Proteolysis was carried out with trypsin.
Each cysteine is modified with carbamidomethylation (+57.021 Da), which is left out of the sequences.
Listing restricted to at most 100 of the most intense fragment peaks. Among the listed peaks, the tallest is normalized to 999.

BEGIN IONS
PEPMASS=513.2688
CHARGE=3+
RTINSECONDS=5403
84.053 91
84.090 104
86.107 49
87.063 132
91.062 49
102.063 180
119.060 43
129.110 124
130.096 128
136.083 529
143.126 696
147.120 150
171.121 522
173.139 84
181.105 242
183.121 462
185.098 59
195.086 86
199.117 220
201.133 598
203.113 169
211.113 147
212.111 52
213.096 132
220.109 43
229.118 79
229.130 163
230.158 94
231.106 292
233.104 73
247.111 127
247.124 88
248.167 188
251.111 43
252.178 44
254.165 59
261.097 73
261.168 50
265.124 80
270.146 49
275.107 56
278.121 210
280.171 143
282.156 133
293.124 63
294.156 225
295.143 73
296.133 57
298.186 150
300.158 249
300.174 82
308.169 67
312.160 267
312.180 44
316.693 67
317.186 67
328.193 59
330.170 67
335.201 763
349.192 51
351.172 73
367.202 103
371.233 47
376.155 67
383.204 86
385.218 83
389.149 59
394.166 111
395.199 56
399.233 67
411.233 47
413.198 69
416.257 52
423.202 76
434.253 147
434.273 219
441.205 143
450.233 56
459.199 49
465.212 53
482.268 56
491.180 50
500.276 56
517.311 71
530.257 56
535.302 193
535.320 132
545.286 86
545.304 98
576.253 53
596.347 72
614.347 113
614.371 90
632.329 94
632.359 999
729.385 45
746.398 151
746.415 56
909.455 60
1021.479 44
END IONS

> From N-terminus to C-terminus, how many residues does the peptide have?
The peptide is 14 residues long.

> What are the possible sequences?
AVEVTEYNPTVSTK
Estimated confidence: confident, 99%
Next best: none in contention

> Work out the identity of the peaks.
y4+ at 434.253, y5+ at 535.302, y6+ at 632.359, y7+ at 746.398, y8+ at 909.455, b3+ at 300.158, b5+ at 500.276, y3-H2O+ at 317.186, y4-H2O+ at 416.257, y6-H2O+ at 614.347, y6-NH3++ at 308.169, y7-NH3+ at 729.385, y9-NH3+ at 1021.479, b5-H2O+ at 482.268

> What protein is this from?
Arginase (B0X56_03270, A0ABD6QXI7, Helicobacter pylori), residues 276 to 289 (other genes whose proteins hold it: 2).